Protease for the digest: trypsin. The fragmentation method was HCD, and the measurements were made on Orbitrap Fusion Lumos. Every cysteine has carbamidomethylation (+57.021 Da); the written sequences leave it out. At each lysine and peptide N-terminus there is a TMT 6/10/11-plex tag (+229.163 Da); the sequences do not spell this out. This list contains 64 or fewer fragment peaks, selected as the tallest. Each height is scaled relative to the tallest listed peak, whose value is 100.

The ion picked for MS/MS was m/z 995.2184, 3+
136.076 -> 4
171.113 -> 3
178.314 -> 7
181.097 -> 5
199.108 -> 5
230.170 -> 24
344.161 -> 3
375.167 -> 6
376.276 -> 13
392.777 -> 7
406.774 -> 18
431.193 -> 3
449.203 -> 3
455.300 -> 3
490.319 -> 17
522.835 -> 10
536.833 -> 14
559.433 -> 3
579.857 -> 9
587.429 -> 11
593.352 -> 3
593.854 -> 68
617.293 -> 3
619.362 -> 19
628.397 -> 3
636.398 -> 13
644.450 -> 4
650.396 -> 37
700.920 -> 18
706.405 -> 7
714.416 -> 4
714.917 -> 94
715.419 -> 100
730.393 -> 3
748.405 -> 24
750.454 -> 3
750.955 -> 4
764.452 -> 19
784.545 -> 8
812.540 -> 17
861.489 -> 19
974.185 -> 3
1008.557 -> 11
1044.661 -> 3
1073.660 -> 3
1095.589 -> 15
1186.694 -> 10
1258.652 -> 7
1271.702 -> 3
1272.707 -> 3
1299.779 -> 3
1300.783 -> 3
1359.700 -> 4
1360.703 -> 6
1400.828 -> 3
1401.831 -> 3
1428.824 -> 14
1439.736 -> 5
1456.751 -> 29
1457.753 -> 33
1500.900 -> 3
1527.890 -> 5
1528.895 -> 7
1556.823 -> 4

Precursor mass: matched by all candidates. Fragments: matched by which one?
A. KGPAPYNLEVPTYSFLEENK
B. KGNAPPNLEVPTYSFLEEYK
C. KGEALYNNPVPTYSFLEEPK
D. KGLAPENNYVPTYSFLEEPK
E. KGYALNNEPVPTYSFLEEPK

Answer: A
The b and y ions that match come to 24 for A, 3 for B, 4 for C, 4 for D and 4 for E.

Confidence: 0.99
Fragment annotation: {"Imm-Y": 136.076, "internal PT-28": 171.113, "internal PT-18": 181.097, "internal PT": 199.108, "tag ion": 230.170, "internal PYN": 375.167, "y1": 376.276, "b4^2+": 406.774, "internal PTYS": 449.203, "b5^2+": 455.300, "y2": 490.319, "b6^2+": 536.833, "a1": 559.433, "b1": 587.429, "b7^2+": 593.854, "internal PYNLE": 617.293, "y3": 619.362, "b2": 644.450, "b8^2+": 650.396, "b9-17^2+": 706.405, "b9^2+": 714.917, "b9^2+ iso1": 715.419, "y4-18": 730.393, "y4": 748.405, "b10^2+": 764.452, "a4": 784.545, "b4": 812.540, "y5": 861.489, "y6": 1008.557, "y7": 1095.589, "b7": 1186.694, "y8": 1258.652, "b8": 1299.779, "b8 iso1": 1300.783, "y9": 1359.700, "y9 iso1": 1360.703, "a9": 1400.828, "a9 iso1": 1401.831, "b9": 1428.824, "y10-17": 1439.736, "y10": 1456.751, "y10 iso1": 1457.753, "b10": 1527.890, "b10 iso1": 1528.895}